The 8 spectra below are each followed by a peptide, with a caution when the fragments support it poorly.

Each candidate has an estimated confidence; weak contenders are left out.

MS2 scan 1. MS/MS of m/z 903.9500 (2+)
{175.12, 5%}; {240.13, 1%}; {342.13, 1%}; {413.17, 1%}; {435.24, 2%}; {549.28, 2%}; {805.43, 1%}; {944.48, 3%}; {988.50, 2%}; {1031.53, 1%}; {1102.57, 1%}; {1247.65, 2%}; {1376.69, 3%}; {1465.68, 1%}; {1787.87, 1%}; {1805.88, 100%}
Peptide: AASAEEQATIERNPYR picked at isotope +1 - 0.90
Modified residues: none
Calculated monoisotopic mass: 1804.8704 Da
Matched intensity: 91%
Backbone bonds with an ion: 5 of 15
Assigned peaks:
* 175.12 = y1
* 435.24 = y3
* 549.28 = y4
* 1031.53 = y8-NH3
* 1102.57 = y9-NH3
* 1247.65 = y10
* 1376.69 = y11
* 1805.88 = precursor

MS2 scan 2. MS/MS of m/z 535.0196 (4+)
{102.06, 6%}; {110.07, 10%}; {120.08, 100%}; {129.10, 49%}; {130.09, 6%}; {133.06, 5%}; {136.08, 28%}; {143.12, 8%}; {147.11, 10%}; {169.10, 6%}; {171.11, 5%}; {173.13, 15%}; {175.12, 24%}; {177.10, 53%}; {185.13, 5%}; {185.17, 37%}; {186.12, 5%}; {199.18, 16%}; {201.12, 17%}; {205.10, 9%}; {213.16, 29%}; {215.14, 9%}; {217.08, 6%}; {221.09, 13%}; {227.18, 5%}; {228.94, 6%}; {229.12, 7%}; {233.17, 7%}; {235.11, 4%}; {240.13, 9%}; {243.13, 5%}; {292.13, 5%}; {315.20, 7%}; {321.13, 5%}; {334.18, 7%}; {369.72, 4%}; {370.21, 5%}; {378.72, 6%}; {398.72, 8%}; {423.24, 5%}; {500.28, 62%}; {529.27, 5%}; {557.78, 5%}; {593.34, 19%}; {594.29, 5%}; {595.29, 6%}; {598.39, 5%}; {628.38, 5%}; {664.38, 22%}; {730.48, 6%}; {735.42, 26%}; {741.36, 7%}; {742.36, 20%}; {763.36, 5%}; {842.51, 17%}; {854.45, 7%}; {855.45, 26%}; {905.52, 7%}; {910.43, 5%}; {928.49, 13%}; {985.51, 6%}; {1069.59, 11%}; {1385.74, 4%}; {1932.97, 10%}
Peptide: GFSDKLDFLEGD[Carbamidomethyl]QKPVER - 0.55 or GFSDKLDFLE[Carbamidomethyl]GDQKPVER - 0.20
Assigned peaks under the best match:
* 102.06 = immonium E
* 120.08 = immonium F
* 175.12 = y1
* 177.10 = a2
* 205.10 = b2
* 292.13 = b3
* 369.72 = y6-H2O²⁺
* 370.21 = y6-NH3²⁺
* 378.72 = y6²⁺
* 500.28 = y4
* 557.78 = y9²⁺
* 628.38 = y5
* 763.36 = b7
* 910.43 = b8
* 928.49 = y7
* 985.51 = y8
* 1932.97 = y16

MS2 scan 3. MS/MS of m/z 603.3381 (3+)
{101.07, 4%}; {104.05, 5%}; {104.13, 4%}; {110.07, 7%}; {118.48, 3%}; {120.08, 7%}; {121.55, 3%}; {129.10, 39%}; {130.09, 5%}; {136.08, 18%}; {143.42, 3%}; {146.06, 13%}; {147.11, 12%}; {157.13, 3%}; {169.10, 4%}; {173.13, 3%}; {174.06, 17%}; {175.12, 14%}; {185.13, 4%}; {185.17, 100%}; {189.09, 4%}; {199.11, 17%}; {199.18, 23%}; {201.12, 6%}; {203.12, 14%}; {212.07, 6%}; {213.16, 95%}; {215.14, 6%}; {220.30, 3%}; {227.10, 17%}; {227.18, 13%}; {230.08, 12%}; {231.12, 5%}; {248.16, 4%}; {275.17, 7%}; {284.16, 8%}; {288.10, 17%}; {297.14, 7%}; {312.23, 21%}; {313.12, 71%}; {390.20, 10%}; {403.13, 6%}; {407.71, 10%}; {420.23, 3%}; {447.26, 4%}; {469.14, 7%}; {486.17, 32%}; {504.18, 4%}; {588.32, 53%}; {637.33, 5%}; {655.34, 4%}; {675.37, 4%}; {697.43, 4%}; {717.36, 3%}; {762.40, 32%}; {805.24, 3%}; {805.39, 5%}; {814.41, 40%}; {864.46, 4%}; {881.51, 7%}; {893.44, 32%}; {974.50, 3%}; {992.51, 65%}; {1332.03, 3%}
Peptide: IIIKNDPSLPEPAC[Propionamide]VK - 0.70
Assigned peaks:
* 129.10 = y1-H2O
* 130.09 = y1-NH3
* 147.11 = y1
* 199.18 = a2
* 227.18 = b2
* 407.71 = y7²⁺
* 420.23 = y3
* 588.32 = y5
* 697.43 = b6
* 717.36 = y6
* 814.41 = y7
* 881.51 = b8

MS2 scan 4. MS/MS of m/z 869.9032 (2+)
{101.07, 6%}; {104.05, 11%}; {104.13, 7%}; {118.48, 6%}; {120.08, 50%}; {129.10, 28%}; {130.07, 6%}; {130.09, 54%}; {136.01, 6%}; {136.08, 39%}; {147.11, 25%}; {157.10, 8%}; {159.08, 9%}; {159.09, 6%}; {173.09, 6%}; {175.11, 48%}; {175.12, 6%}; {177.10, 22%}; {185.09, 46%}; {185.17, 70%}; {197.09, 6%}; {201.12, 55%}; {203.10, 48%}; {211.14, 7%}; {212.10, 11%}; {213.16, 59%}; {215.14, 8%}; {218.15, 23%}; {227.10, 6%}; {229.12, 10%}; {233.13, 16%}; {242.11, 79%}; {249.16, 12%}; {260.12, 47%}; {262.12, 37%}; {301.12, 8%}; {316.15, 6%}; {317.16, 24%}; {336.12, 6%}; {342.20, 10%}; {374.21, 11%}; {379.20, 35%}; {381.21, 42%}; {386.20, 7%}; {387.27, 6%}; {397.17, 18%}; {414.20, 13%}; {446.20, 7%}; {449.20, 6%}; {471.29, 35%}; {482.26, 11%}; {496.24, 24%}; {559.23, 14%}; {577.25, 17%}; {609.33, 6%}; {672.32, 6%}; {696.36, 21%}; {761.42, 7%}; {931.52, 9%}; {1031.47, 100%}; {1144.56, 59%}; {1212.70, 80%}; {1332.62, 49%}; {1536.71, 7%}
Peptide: TTGFGMIYD[Carbamidomethyl]SLDYAK - 0.75
Assigned peaks:
* 104.05 = immonium M
* 120.08 = immonium F
* 129.10 = y1-H2O
* 130.09 = y1-NH3
* 136.08 = immonium Y
* 147.11 = y1
* 159.08 = int. TG
* 175.11 = a2
* 185.09 = b2-H2O
* 201.12 = y2-NH3
* 203.10 = b2
* 218.15 = y2
* 229.12 = int. LD
* 242.11 = b3-H2O
* 260.12 = b3
* 262.12 = int. GFG
* 316.15 = int. SLD
* 336.12 = int. YD[Carbamidomethyl]
* 381.21 = y3
* 446.20 = b5-H2O
* 449.20 = int. IYD[Carbamidomethyl]
* 496.24 = y4
* 577.25 = b6-H2O
* 609.33 = y5
* 696.36 = y6
* 1031.47 = y8
* 1144.56 = y9
* 1332.62 = y11
* 1536.71 = y13

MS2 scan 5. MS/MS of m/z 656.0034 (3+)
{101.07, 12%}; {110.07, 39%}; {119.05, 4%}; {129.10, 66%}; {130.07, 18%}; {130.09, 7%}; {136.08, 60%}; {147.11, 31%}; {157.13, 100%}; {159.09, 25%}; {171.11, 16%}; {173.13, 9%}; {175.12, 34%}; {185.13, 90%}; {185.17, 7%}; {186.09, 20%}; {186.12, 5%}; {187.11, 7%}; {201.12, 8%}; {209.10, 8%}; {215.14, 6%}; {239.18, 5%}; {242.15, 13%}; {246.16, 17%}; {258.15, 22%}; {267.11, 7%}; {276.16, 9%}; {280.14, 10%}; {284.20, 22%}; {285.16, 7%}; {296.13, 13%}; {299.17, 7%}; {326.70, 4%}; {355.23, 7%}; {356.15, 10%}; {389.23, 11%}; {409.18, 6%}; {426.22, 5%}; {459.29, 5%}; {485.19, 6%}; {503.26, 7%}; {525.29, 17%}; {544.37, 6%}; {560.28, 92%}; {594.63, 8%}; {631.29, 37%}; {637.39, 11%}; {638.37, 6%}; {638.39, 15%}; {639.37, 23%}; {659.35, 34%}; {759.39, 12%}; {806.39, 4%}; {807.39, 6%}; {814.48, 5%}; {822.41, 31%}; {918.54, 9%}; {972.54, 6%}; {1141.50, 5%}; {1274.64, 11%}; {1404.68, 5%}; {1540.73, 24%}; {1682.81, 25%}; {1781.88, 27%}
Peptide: ALVAAHELLC[Propionamide]DKPEEEK - 0.75
Assigned peaks:
* 110.07 = immonium H
* 129.10 = y1-H2O
* 130.09 = y1-NH3
* 147.11 = y1
* 157.13 = a2
* 171.11 = int. VA
* 185.13 = b2
* 209.10 = int. AH
* 242.15 = int. VAA
* 258.15 = y2-H2O
* 267.11 = int. HE
* 276.16 = y2
* 280.14 = int. AAH
* 284.20 = b3
* 355.23 = b4
* 356.15 = int. PEE
* 409.18 = int. AAHE
* 485.19 = int. PEEE
* 594.63 = y15³⁺
* 631.29 = y5
* 659.35 = b12-H2O²⁺
* 759.39 = y6
* 806.39 = y13²⁺
* 918.54 = b9
* 1274.64 = y10
* 1540.73 = y12
* 1682.81 = y14
* 1781.88 = y15

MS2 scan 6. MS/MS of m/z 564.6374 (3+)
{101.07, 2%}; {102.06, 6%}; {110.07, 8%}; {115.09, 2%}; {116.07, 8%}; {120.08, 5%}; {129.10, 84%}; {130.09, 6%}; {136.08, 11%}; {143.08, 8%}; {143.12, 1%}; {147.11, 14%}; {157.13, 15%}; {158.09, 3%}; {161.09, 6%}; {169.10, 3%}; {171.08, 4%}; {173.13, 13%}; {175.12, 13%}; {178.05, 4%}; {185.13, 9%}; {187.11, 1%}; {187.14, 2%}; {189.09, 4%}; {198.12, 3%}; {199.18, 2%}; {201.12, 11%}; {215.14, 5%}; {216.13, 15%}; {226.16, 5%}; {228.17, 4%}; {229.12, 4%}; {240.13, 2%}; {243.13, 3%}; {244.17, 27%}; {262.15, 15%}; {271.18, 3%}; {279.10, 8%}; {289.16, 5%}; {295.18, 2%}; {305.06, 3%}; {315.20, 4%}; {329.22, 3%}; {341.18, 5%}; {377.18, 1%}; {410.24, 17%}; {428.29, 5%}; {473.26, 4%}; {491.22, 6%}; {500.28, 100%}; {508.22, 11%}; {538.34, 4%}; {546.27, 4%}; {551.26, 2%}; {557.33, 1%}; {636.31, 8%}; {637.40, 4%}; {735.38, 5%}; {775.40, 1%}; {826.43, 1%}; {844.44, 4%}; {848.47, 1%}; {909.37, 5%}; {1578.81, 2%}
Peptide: ISKVEGTEIVKPS[Phospho]PK - 0.98
Modified residues: phosphorylation on S13
Calculated monoisotopic mass: 1690.8907 Da
Matched intensity: 43%
Backbone bonds with an ion: 11 of 14
Assigned peaks:
* 102.06 = immonium E
* 129.10 = y1-H2O
* 130.09 = y1-NH3
* 147.11 = y1
* 173.13 = a2
* 201.12 = b2
* 226.16 = y2-H2O
* 244.17 = y2
* 315.20 = int. SKV
* 329.22 = b3
* 410.24 = y4-H3PO4
* 428.29 = b4
* 508.22 = y4
* 538.34 = y5-H3PO4
* 557.33 = b5
* 636.31 = y5
* 637.40 = y6-H3PO4
* 735.38 = y6
* 826.43 = b8-H2O
* 844.44 = b8
* 848.47 = y7
* 1578.81 = y14

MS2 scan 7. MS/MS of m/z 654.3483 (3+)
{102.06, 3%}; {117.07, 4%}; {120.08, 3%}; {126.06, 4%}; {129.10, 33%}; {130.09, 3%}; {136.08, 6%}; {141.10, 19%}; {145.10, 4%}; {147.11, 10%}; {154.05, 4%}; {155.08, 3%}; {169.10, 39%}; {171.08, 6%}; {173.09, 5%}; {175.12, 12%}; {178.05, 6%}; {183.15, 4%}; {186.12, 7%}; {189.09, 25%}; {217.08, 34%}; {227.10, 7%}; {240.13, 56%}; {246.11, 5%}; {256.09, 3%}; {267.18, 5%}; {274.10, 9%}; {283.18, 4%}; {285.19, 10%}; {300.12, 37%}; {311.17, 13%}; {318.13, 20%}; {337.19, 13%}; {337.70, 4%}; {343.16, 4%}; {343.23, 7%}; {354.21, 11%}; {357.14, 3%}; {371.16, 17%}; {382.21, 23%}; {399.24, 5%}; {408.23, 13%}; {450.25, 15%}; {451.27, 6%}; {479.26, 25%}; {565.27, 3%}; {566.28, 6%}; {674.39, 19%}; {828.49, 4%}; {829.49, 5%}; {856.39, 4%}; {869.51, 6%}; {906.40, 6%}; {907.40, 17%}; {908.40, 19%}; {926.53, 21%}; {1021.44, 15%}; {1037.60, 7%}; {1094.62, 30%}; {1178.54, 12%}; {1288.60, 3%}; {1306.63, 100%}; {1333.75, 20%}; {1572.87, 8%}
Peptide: SETAPAAPAAPAPAEK[Carbamidomethyl]TPVK - 0.25 or SETAPAAPAAPAPAE[Carbamidomethyl]KTPVK - 0.15
Assigned peaks under the best match:
* 102.06 = immonium E
* 129.10 = y1-H2O
* 130.09 = y1-NH3
* 147.11 = y1
* 189.09 = a2
* 217.08 = b2
* 240.13 = int. APA
* 300.12 = b3-H2O
* 311.17 = int. APAA
* 318.13 = b3
* 337.19 = int. PAAP
* 343.23 = y3
* 371.16 = b4-H2O
* 408.23 = int. PAAPA
* 479.26 = int. PAAPAA
* 829.49 = y7
* 926.53 = y8
* 1094.62 = y10
* 1333.75 = y13
* 1572.87 = y16

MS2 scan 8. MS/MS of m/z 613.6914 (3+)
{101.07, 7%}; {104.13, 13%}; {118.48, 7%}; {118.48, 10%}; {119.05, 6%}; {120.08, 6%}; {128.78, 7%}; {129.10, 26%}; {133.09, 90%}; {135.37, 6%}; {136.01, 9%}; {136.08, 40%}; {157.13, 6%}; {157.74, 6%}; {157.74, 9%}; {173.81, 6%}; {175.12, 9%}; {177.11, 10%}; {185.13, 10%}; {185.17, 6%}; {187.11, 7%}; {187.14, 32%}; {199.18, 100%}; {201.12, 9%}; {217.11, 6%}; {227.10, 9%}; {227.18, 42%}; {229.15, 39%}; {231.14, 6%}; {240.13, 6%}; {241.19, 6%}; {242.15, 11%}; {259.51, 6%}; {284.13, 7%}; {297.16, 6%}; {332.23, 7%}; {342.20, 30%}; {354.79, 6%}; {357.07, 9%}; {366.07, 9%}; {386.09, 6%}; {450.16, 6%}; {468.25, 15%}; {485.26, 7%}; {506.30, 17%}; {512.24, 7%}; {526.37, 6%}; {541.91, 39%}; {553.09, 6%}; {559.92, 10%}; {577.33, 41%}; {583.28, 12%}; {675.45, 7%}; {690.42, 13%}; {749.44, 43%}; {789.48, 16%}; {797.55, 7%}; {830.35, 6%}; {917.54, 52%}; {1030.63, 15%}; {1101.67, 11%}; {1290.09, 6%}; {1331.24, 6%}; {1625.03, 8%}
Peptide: ILDPEGLALGAVIASSK[Carbamidomethyl]K - 0.70
Assigned peaks:
* 129.10 = y1-H2O
* 199.18 = a2
* 227.18 = b2
* 242.15 = int. GLA
* 284.13 = int. PEG
* 332.23 = y2
* 342.20 = b3
* 468.25 = int. PEGLA
* 506.30 = y4
* 577.33 = y5
* 690.42 = y6
* 749.44 = y15²⁺
* 789.48 = y7
* 917.54 = y9
* 1030.63 = y10
* 1101.67 = y11

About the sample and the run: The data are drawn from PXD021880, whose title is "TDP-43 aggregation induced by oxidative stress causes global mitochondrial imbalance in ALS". Source species: Mus musculus. The proteins underwent trypsin digestion. Acquired on Q Exactive HF. Where isotope peaks gave a fragment's charge, it was converted to its singly charged m/z.